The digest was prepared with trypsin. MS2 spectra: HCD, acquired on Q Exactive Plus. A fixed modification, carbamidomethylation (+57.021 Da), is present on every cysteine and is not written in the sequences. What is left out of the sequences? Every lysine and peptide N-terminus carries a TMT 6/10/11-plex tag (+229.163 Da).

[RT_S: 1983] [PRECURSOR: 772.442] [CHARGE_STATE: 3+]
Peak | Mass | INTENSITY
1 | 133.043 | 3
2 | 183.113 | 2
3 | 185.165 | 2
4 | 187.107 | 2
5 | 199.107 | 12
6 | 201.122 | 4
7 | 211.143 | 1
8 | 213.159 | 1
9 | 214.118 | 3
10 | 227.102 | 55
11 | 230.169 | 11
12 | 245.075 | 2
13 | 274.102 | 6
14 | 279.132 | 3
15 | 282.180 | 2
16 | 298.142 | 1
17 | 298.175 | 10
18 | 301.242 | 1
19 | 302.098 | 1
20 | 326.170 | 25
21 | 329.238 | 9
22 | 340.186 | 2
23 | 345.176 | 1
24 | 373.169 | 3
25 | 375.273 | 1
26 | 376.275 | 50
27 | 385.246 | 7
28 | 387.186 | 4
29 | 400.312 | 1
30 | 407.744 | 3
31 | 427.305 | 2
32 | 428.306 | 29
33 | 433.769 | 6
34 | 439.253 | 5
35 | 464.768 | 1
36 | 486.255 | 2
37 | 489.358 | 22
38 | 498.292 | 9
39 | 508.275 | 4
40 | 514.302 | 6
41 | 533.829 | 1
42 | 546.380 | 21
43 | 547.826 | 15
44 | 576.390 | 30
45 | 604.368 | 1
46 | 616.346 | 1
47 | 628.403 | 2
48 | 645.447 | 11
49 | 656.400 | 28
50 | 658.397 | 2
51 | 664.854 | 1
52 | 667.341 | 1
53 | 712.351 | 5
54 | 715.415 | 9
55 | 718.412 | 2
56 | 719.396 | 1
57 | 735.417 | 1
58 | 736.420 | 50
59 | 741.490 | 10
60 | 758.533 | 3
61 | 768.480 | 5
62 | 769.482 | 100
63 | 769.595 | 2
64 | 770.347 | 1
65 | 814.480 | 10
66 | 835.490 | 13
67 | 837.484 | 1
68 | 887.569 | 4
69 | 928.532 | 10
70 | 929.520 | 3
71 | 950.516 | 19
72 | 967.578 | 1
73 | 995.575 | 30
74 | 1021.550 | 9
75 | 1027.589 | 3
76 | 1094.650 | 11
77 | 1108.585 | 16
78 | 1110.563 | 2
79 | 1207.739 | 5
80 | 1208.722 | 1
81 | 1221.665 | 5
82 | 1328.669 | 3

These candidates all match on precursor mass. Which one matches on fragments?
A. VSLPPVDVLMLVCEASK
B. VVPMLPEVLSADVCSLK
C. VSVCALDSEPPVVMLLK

Choice B (VVPMLPEVLSADVCSLK). Matching the b and y ions to the spectrum gives 3 for A, 16 for B and 4 for C.

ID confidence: very high, 99%
Assignments: 376.275 [y1 +K]; 489.358 [y2 +L]; 576.390 [y3 +S]; 736.420 [y4 +C]; 835.490 [y5 +V]; 950.516 [y6 +D]; 1021.550 [y7 +A]; 1108.585 [y8 +S]; 1221.665 [y9 +L]; 329.238 [b1 +V]; 428.306 [b2 +V]; 656.400 [b4 +PM]; 769.482 [b5 +L]; 995.575 [b7 +PE]; 1094.650 [b8 +V]; 1207.739 [b9 +L]; 718.412 [y4-H2O]; 719.396 [y4-NH3]; 301.242 [a1]; 400.312 [a2]; 628.403 [a4]; 741.490 [a5]; 967.578 [a7]; 183.113 [internal LS-H2O]; 185.165 [internal VL-CO]; 199.107 [internal PE-CO]; 201.122 [internal LS]; 211.143 [internal LP]; 213.159 [internal VL]; 227.102 [internal PE]; 274.102 [internal SAD]; 326.170 [internal PEV]; 340.186 [internal LPE]; 373.169 [internal SADV]; 387.186 [internal LSAD]; 439.253 [internal LPEV]; 133.043 [immonium C(cam)]; 230.169 [cleaved tag]